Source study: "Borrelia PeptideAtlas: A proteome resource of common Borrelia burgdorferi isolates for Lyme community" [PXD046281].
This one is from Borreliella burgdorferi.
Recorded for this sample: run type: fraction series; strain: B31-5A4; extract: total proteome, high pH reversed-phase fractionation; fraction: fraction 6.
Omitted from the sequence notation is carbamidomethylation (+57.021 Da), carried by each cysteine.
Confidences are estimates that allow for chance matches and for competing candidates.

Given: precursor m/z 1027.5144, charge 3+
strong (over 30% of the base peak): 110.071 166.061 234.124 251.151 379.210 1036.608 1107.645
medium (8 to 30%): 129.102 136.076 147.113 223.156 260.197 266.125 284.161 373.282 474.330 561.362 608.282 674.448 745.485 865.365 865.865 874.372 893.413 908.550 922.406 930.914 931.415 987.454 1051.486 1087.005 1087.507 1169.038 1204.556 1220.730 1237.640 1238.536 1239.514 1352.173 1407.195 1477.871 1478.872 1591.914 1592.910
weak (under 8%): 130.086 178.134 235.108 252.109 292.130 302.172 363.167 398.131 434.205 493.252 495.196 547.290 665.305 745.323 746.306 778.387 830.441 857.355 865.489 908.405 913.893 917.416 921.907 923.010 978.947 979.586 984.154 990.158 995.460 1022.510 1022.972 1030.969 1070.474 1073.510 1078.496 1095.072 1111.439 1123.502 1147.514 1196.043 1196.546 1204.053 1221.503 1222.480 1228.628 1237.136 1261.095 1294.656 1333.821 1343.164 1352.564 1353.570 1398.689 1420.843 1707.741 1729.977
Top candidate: IHQNN(deam)GLDTEN(deam)NHNGSLLAGAYAISTLIK
Estimated confidence: low
Alternatives: IHQNN(deam)GLDTENNHN(deam)GSLLAGAYAISTLIK (very low); IHQNN(deam)GLDTENN(deam)HNGSLLAGAYAISTLIK (very low)
Too few site-determining ions to place the modification firmly.
Neutral mass: 3079.521 Da
Annotation (best match): y1 +K 147.113, y2 +I 260.197, y3 +L 373.282, y4 +T 474.330, y5 +S 561.362, y6 +I 674.448, y7 +A 745.485, y8 +Y 908.550, y9 +A 979.586, y10 +G 1036.608, y11 +A 1107.645, y12 +L 1220.730, y13 +L 1333.821, y14 +S 1420.843, y15 +G 1477.871, y16 +N 1591.914, y24^2 1237.136, y25^2 +N(deam) 1294.656, b2 +IH 251.151, b3 +Q 379.210, b4 +N 493.252, b5 +N(deam) 608.282, b6 +G 665.305, b7 +L 778.387, b8 +D 893.413, b10 +TE 1123.502, b11 +N(deam) 1238.536, b12 +N 1352.564, b13^2 +H 745.323, b16^2 +NGS 874.372, b17^2 +L 930.914, b18^2 +L 987.454, b19^2 +A 1022.972, b20^2 +G 1051.486, b21^2 +A 1087.005, b23^2 +YA 1204.053, y1-H2O 129.102, y1-NH3 130.086, y24-NH3^2 1228.628, y26-NH3^2 1343.164, y27-NH3^2 1407.195, b11-NH3 1221.503, b16-H2O^2 865.365, b16-NH3^2 865.865, b17-H2O^2 921.907, b17-NH3^2 922.406, b18-NH3^2 978.947, b21-NH3^2 1078.496, a2 223.156, int(AY) 235.108, int(NH) 252.109, int(HQ) 266.125, int(IST-H2O) 284.161, int(GAY) 292.130, int(IST) 302.172, int(AGAY) 363.167, int(HQNN(deam)) 495.196, imm. H 110.071, imm. Y 136.076, b17^2 iso1 931.415, b21^2 iso1 1087.507, b23^2 iso1 1204.556, y24^2 iso1 1237.640, b12 iso1 1353.570, y15 iso1 1478.872